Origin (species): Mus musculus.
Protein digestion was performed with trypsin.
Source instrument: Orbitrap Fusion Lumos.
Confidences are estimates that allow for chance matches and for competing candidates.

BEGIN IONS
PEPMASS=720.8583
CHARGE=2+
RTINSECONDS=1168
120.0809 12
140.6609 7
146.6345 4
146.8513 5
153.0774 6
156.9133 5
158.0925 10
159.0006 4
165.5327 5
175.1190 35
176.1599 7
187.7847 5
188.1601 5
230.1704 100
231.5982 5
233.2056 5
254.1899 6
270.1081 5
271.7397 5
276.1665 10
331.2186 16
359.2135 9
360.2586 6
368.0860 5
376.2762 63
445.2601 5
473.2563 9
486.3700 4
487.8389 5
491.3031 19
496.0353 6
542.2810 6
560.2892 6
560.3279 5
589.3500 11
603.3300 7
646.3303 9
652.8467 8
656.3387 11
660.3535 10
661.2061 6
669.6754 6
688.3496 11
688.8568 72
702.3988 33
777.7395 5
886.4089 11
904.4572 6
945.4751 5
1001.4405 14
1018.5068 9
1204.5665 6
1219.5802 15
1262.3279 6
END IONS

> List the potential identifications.
[TMT6plex]-ENSQM[Oxidation]DDK[TMT6plex] [very high, 99%]

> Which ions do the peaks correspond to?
{"230.1704": "whole tag", "331.2186": "a1+", "359.2135": "b1+", "376.2762": "y1+", "445.2601": "a2+", "473.2563": "b2+", "491.3031": "y2+", "542.2810": "b3-H2O+", "560.2892": "b3+", "660.3535": "a4+", "688.3496": "b4+", "688.8568": "precursor-CH4SO++", "886.4089": "b6-CH4SO+", "904.4572": "y6-CH4SO+", "1001.4405": "b7-CH4SO+", "1018.5068": "y7-CH4SO+"}